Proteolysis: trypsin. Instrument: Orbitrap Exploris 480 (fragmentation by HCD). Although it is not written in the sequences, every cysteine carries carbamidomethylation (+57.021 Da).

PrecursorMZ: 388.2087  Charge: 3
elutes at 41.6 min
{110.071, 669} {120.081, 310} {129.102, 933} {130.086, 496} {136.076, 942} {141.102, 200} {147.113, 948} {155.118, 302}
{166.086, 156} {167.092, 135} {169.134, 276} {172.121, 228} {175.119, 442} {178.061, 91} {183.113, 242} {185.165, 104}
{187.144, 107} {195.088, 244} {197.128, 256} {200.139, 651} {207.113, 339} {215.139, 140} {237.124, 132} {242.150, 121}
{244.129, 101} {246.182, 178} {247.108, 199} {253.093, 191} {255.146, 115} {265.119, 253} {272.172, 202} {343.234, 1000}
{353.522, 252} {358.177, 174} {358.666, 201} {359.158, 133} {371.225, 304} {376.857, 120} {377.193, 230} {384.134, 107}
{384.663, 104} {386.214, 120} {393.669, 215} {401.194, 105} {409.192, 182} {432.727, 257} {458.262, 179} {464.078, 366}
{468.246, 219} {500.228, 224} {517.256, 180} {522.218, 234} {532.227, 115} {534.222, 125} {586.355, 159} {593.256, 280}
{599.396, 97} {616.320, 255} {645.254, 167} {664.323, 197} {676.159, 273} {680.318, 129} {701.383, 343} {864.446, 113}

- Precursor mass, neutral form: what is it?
  1161.604 Da, i.e. (m/z − 1.00728) × 3.

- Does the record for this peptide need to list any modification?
  Nope.

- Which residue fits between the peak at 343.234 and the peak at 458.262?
  gap=115.028; residue=aspartate (D); residue mass=115.027

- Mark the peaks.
  - y1 +K, 147.113
- y2 +V, 246.182
- y3 +P, 343.234
- y3(2+), 172.121
- y4 +D, 458.262
- y5 +K, 586.355
- y6 +D, 701.383
- y7 +Y, 864.446
- y7(2+), 432.727
- y8(2+) +A, 468.246
- y1-18, 129.102
- y1-17, 130.086
- a2, 200.139
- DKD internal, 359.158
- YDKD internal, 522.218
- immonium Y, 136.076

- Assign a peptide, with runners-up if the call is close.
  NLAYDKDPVK
Confidence in the match: confident
Next best: none found

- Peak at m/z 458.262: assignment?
  The signal at m/z 458.262 is annotated y4: the last 4 residues (DPVK), charge 1+.